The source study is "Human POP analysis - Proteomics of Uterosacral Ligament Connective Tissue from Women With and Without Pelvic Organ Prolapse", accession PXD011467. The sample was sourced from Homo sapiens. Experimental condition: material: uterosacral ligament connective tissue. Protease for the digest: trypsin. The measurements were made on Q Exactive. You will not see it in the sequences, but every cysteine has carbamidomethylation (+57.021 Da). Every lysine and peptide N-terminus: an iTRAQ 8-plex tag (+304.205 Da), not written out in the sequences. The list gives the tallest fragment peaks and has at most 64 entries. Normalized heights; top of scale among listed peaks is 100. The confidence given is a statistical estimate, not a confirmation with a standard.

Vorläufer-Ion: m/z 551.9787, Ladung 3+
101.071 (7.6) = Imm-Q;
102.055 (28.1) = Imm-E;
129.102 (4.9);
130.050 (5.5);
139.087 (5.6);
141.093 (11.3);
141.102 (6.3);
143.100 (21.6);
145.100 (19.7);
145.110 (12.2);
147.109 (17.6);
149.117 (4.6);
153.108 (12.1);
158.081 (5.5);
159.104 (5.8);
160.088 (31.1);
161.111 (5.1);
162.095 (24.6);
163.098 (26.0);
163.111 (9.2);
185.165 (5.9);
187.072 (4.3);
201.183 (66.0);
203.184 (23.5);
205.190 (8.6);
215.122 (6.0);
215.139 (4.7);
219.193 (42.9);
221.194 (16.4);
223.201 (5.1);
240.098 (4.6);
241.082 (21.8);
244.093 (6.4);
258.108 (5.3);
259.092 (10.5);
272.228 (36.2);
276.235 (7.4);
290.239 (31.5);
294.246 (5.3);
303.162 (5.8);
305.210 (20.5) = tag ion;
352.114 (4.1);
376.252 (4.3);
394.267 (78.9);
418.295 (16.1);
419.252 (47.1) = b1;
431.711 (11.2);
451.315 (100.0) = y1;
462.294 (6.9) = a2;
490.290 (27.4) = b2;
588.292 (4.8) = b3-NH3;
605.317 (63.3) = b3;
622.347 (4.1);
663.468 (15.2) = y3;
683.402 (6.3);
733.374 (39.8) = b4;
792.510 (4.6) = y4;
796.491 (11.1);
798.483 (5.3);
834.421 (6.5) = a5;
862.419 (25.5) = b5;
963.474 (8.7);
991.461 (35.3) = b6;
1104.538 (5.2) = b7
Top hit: NADQEELVK
Match confidence: firm
PTMs: only the fixed ones
Theoretical neutral mass: 1652.9195 Da
Matched intensity: 39%
Cleavages seen: 8 of 8
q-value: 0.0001
Source protein: Collagen alpha-3(VI) chain (COL6A3, P12111)
Location: 1372-1380
Organism: Homo sapiens